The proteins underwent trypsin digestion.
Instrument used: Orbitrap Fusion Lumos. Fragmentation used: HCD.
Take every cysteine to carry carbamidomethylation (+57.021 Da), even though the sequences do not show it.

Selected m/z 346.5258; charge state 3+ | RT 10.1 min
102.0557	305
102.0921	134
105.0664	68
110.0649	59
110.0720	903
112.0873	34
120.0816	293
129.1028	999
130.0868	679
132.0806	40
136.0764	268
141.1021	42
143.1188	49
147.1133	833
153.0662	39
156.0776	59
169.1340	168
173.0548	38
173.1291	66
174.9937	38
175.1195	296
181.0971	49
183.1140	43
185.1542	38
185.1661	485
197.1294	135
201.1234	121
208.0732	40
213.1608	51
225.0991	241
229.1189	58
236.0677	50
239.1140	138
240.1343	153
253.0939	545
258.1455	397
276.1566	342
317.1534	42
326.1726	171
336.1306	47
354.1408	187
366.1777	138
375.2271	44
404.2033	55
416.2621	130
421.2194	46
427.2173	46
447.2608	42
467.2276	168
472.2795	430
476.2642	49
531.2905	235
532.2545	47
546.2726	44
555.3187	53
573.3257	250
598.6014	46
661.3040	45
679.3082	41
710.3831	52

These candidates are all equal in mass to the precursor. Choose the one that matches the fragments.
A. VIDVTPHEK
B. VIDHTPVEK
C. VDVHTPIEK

Selected: B, VIDHTPVEK.

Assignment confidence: 99%
Marked peaks:
  102.0557 imm. E
  110.0720 imm. H
  129.1028 y1-H2O
  130.0868 y1-NH3
  147.1133 y1
  169.1340 int. PV-CO
  185.1661 a2
  197.1294 int. PV
  201.1234 int. ID-CO
  213.1608 b2
  225.0991 int. DH-CO
  229.1189 int. ID
  239.1140 int. HT
  253.0939 int. DH
  258.1455 y2-H2O
  276.1566 y2
  326.1726 int. PVE
  336.1306 int. DHT-H2O
  354.1408 int. DHT
  366.1777 int. IDH
  375.2271 y3
  404.2033 y7-H2O^2
  427.2173 int. TPVE
  467.2276 int. IDHT
  472.2795 y4
  555.3187 y5-H2O
  573.3257 y5
  710.3831 y6